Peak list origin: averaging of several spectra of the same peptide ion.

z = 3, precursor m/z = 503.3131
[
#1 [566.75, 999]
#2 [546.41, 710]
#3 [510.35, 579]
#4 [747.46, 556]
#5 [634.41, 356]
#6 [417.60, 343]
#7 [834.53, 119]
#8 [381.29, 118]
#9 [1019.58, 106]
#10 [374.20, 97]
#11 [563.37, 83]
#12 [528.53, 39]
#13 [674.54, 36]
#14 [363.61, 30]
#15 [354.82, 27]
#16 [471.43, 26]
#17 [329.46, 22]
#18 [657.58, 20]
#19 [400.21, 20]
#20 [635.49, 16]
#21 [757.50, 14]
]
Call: (+229.16)-VAYALSQGLK(+229.16), probability 0.99
Mods: a TMT 6/10/11-plex tag on the N-terminus and a TMT 6/10/11-plex tag on K10
Source protein: Triosephosphate isomerase, cytosolic (P12863)
Protein positions: 114-123
Organism: Zea mays
Annotated peaks:
y3 546.41
y4 674.54
y5++ 381.29
b1 329.46
b2 400.21
b3 563.37
b4 634.41
b5 747.46
b5++ 374.20
b6 834.53
b6++ 417.60
b8 1019.58
b8++ 510.35
b9++ 566.75
y2-H2O 471.43
y3-H2O 528.53
y4-NH3 657.58
b4 isotope 635.49

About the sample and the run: Sample organism: Zea mays. Fragmentation type: CID. Fragments were measured at unit resolution, so match them within 0.5 m/z.